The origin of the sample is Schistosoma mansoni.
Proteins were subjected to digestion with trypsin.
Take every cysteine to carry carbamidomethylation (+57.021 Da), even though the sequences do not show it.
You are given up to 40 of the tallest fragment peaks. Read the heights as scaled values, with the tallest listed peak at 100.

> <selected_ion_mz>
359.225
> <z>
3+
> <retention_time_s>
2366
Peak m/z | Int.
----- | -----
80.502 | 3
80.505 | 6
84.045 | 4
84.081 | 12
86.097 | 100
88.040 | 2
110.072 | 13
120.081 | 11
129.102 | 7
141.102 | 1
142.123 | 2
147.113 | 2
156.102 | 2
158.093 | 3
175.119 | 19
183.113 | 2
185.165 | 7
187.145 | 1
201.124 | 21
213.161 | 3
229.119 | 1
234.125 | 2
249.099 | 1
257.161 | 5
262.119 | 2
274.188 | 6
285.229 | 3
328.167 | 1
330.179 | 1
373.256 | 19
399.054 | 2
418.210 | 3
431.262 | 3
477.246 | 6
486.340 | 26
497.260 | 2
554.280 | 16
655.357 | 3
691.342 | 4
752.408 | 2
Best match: SKNFIIVVR (99%)
Modified residues: none
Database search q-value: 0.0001
Matched peaks: y1 (175.12) | y2 (274.19) | y3 (373.26) | y4 (486.34) | b3 (330.18) | b4 (477.25) | y1-NH3 (158.09) | y2-NH3 (257.16) | int. IV-CO (185.17) | int. IV (213.16) | int. NF-CO (234.13) | int. NF (262.12) | Imm-K-NH3 (84.08) | Imm-L/I (86.10) | Imm-F (120.08)